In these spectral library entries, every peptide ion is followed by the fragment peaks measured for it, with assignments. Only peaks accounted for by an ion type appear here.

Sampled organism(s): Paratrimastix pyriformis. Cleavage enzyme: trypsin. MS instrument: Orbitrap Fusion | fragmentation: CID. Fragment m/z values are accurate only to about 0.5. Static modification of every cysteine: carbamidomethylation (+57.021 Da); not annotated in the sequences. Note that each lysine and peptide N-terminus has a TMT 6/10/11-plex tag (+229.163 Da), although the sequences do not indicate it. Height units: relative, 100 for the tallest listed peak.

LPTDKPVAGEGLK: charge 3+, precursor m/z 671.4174
315.4	8	a1
343.4	19	b1
376.4	6	y1
489.4	1	y2
507.6	10	b5(2+)
546.4	10	y3
547.5	3	y3 13C
556.1	2	b6(2+)
557.7	3	y12(3+)
605.6	11	b7(2+)
641.2	13	b8(2+)
656.4	33	b4
665.6	3	prec-H2O(3+)
679.2	46	y9(2+)
732.4	10	y5
733.5	5	y5 13C
762.7	3	b11(2+)
803.5	8	y6
835.9	100	y12(2+)
902.6	1	y7
999.6	7	y8
Certainty: 99%

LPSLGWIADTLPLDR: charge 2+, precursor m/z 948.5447
343.3	30	b1
500.3	12	y4
714.4	72	y6
777.5	14	y14(2+)
829.3	16	y7
883.4	17	b6 or y8-NH3
900.3	11	y8
939.3	21	prec-H2O(2+)
996.5	13	b7 or y9-NH3
1013.4	17	y9
1182.7	32	b9
1199.8	9	y10
1256.7	24	y11
1265.8	9	b10-H2O
1397.0	12	b11
1554.0	100	y14
1722.1	15	b14
Certainty: 99%

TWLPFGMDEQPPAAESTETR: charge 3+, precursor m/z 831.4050
276.3	6	y2
481.4	7	y9(2+)
517.3	5	b2
529.7	95	y10(2+)
593.3	12	y5
594.2	5	y5 13C
630.5	77	b3
631.4	29	b3 13C
654.0	10	b9(2+)
715.9	6	y13(2+)
717.8	8	b10(2+)
722.3	6	y6
766.7	21	b11(2+)
793.3	10	y7
794.3	4	y7 13C
864.4	5	y8
874.6	21	b5
875.7	6	b5 13C
886.3	6	b14(2+)
931.5	8	b6
961.5	19	y9
962.4	8	y9 13C
1058.6	100	y10
1059.7	79	y10 13C
1062.6	17	b7
1177.8	7	b8
1178.6	5	b8 13C
1186.7	4	y11
1306.8	5	b9
1434.9	46	b10
1435.8	42	b10 13C
Certainty: 99%

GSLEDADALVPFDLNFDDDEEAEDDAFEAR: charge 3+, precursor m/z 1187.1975
375.2	7	y3
522.3	5	y4
551.2	15	b9(2+)
593.2	6	y5
601.0	27	b10(2+)
616.3	5	b4
823.5	11	y7
917.5	12	b7
952.3	7	y8
953.2	5	y8 13C
967.8	7	b16(2+)
988.5	14	b8
989.5	6	b8 13C
1023.5	17	y9
1024.6	8	y9 13C
1058.8	8	y18(2+)
1101.7	34	b9
1102.7	12	b9 13C
1152.6	4	y10
1171.5	5	y20-H2O(2+)
1200.8	100	b10
1201.8	55	b10 13C
1230.5	39	y21(2+)
1396.6	8	y12
1444.9	4	b12
1511.7	9	y13
1593.3	8	b27(2+)
1626.7	6	y14
1887.9	5	y16
Certainty: 99%